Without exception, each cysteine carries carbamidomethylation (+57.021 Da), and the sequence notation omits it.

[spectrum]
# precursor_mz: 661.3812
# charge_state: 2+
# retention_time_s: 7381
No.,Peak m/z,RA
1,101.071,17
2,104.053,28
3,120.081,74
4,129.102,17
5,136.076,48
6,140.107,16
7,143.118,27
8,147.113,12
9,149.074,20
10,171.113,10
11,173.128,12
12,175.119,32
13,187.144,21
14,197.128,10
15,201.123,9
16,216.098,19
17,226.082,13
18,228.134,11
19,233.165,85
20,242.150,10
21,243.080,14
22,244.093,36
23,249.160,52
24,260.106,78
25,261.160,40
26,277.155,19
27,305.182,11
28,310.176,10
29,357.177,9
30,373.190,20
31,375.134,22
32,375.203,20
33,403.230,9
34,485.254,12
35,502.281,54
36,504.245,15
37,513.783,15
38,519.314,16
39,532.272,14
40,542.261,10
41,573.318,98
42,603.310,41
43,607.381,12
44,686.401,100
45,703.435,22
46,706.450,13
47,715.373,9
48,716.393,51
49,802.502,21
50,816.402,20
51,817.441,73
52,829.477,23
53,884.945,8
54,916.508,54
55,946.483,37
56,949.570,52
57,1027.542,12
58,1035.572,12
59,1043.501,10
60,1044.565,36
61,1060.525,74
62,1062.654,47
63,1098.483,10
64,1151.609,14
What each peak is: 686.401 y_6-17, 260.106 b_2, 120.081 imm F, 949.570 y_8, 1062.654 y_9, 104.053 imm M, 703.435 y_6, 802.502 y_7, 373.190 b_3, 101.071 imm Q, 129.102 y_1-18, 519.314 y_5, 243.080 b_2-17, 147.113 y_1, 305.182 y_3
Putative peptide: MQIFVK[Propionyl]TLTGK (confidence 0.90)
Calculated monoisotopic mass: 1320.7475 Da
Mass error: +0.2 ppm
Explained intensity: 29%
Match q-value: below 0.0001
Neutral mass: 1320.748 Da
Order not fixed by the main ion series: M1-Q2, T7-L8, T9-G10

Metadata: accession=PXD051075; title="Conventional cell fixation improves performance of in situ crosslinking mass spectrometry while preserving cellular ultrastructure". The study covers Escherichia coli and Homo sapiens. Experimental condition: strain: A549; material: cells; treatment: no fixation; dose: 1 mM labeling reagent; time: 30 min labeling; medium: Ham's F-12K with 10% FBS. The peptides come from proteins digested with trypsin. The spectra come from Orbitrap Eclipse, and fragmentation was by HCD.